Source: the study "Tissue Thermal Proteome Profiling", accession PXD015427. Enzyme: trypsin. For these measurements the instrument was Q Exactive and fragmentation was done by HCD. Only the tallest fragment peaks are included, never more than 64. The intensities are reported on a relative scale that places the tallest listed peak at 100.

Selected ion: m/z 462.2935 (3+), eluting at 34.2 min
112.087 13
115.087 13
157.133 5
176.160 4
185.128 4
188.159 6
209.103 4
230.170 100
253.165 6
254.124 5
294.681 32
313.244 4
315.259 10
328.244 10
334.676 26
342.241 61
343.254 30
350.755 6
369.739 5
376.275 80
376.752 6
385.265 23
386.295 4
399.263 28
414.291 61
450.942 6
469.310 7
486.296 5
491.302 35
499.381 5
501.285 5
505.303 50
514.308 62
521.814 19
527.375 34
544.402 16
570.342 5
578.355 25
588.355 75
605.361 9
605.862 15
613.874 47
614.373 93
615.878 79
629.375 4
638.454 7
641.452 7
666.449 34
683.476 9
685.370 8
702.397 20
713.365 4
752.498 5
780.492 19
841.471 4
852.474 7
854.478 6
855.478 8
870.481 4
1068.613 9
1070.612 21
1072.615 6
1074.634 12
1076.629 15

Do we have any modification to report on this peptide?
Yes. To be listed: a TMT 6/10/11-plex tag on the N-terminus and a TMT 6/10/11-plex tag on K8.

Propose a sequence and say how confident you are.
(+229.16)-LALRNPDK(+229.16) (0.99)

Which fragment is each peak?
230.170 [intact tag]; 376.275 [y1]; 588.355 [y3]; 414.291 [b2]; 342.241 [b4++]; 505.303 [b7++]; 491.302 [y2]; 666.449 [b4-NH3]; 527.375 [b3]; 294.681 [y3++]; 343.254 [b1]; 399.263 [b5++]; 702.397 [y4]; 521.814 [y7++]; 780.492 [b5-NH3]; 112.087 [immonium R-NH3]; 315.259 [a1]; 683.476 [b4]; 685.370 [y4-NH3]; 570.342 [y3-H2O]; 499.381 [a3]; 157.133 [AL-CO internal]; 486.296 [y6++]; 841.471 [y5-NH3]; 185.128 [AL internal]; 386.295 [a2]

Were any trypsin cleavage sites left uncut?
The missed-cleavage count is 1, with no cut after R4.

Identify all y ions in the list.
y1, y2, y3, y4, y6 and y7.

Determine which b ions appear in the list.
b1, b2, b3, b4, b5 and b7.

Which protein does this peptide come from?
Serine protease inhibitor A3K (Serpina3k, P05545), residues 60 to 67 (not unique: other genes encoding it, 5).